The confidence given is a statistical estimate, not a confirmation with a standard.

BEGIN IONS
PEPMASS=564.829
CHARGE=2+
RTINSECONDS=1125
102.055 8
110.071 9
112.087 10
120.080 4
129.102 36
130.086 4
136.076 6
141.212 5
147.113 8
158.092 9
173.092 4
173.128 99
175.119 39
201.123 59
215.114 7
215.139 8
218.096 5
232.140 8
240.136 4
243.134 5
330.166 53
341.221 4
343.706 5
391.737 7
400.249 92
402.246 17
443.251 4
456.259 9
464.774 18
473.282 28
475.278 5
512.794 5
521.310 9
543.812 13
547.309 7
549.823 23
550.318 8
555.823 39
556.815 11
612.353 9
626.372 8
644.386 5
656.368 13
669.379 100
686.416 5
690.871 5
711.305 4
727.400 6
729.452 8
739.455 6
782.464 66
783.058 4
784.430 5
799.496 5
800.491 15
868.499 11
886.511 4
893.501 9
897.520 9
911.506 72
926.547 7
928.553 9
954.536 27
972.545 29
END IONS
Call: SLEIGRAGLGR
Est. probability: 0.99
Molecular formula: C47H85N17O15 | Bond coverage: 9 of 10 | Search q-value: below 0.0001 | Residues whose order the peaks leave open: G5-R6
Peak assignments: 175.119 y1, 232.140 y2, 402.246 y4, 473.282 y5, 343.706 y7^2+, 799.496 y8, 400.249 y8^2+, 464.774 y9^2+, 521.310 y10^2+, 201.123 b2, 330.166 b3, 443.251 b4, 656.368 b6, 727.400 b7, 784.430 b8, 897.520 b9, 954.536 b10, 158.092 y1-17, 215.114 y2-17, 456.259 y5-17, 612.353 y6-17, 669.379 y7-17, 782.464 y8-17, 391.737 y8-17^2+, 911.506 y9-17, 512.794 y10-17^2+, 173.128 a2, 926.547 a10, 555.823 precursor-18^2+, 215.139 int. LE-28, 243.134 int. LE, 102.055 imm E, 112.087 imm R-17

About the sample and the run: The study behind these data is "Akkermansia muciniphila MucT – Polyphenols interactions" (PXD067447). The sample material stems from Akkermansia muciniphila ATCC BAA-835. Conditions of this sample: strain: MucT (ATCC BAA-835); material: cells; medium: basal medium; treatment: vehicle control; time: 21 h. Proteins were cut into peptides with trypsin. MS instrument: Orbitrap Exploris 480 | fragmentation: HCD.